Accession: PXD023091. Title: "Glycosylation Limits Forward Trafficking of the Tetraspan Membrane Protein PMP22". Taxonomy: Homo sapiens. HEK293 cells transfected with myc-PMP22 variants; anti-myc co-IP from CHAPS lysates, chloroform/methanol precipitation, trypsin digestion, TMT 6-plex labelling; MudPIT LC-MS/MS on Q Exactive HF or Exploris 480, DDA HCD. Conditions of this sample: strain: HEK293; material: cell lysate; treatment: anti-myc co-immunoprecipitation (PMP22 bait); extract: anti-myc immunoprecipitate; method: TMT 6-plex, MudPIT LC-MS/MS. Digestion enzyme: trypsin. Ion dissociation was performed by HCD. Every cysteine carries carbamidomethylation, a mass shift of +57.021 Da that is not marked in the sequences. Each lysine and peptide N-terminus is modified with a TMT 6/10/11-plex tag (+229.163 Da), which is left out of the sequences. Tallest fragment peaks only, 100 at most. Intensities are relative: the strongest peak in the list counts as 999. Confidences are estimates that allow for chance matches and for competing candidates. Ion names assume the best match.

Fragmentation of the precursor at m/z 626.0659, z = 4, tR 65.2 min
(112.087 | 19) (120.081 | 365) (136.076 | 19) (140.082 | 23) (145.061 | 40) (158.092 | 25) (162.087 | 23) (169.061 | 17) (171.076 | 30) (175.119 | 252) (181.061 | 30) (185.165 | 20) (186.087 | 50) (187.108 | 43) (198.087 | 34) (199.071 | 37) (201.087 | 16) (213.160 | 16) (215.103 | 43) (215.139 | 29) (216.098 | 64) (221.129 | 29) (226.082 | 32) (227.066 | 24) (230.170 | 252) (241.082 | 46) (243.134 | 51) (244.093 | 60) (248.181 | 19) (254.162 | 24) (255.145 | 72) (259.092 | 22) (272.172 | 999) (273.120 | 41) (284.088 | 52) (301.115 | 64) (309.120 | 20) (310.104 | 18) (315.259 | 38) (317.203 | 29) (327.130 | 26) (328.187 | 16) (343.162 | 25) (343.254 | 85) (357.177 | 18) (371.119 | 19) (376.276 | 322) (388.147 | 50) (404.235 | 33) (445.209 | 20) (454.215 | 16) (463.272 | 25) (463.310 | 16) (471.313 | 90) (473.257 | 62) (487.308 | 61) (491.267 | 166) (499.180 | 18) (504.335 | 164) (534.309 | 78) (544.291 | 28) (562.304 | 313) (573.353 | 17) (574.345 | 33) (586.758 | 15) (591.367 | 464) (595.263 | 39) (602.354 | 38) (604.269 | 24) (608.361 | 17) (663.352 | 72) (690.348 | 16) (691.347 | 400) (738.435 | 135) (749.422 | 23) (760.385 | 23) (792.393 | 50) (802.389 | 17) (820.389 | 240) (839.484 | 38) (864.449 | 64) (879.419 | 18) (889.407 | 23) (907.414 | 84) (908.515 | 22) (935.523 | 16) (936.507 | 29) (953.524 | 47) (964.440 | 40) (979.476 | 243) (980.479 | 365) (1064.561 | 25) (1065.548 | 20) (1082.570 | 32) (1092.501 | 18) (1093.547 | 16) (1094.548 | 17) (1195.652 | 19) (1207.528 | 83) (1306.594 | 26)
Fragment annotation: 591.367 is y3; 691.347 is b5; 120.081 is immonium F; 376.276 is y1; 562.304 is b4; 230.170 is cleaved tag; 820.389 is b6; 491.267 is b3; 504.335 is y2; 738.435 is y4; 907.414 is b7; 1207.528 is b10; 534.309 is a4; 663.352 is a5; 216.098 is internal-NT; 301.115 is internal-GQD; 473.257 is b3-H2O; 487.308 is y2-NH3; 244.093 is internal-QD; 243.134 is internal-LE; 186.087 is internal-GQ; 792.393 is a6; 388.147 is internal-SGQD; 953.524 is y6; 241.082 is internal-EE-H2O; 187.108 is internal-DV-CO; 215.103 is internal-DV; 273.120 is internal-SGQ; 145.061 is internal-SG; 964.440 is b8; 839.484 is y5; 198.087 is internal-NT-H2O; 574.345 is y3-NH3; 404.235 is b2; 1082.570 is y7; 215.139 is internal-LE-CO; 317.203 is b1; 936.507 is y6-NH3; 544.291 is b4-H2O; 1306.594 is b11; 343.162 is internal-QDV; 463.272 is a3; 1064.561 is y7-H2O; 158.092 is internal-GQ-CO; 889.407 is b7-H2O; 259.092 is internal-EE; 1065.548 is y7-NH3; 185.165 is internal-VL-CO; 1195.652 is y8; 357.177 is internal-LEN; 1092.501 is b9; 573.353 is y3-H2O; 328.187 is internal-DVL; 935.523 is y6-H2O; 201.087 is internal-AE; 213.160 is internal-VL
Call: SSSAEESGQDVLENTFSQK 99%
Modifications: only the fixed ones | Calculated monoisotopic mass: 2500.2335 Da | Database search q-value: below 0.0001 | Organism: Homo sapiens | Precursor neutral mass: 2500.234 Da | Residues whose order the peaks leave open: none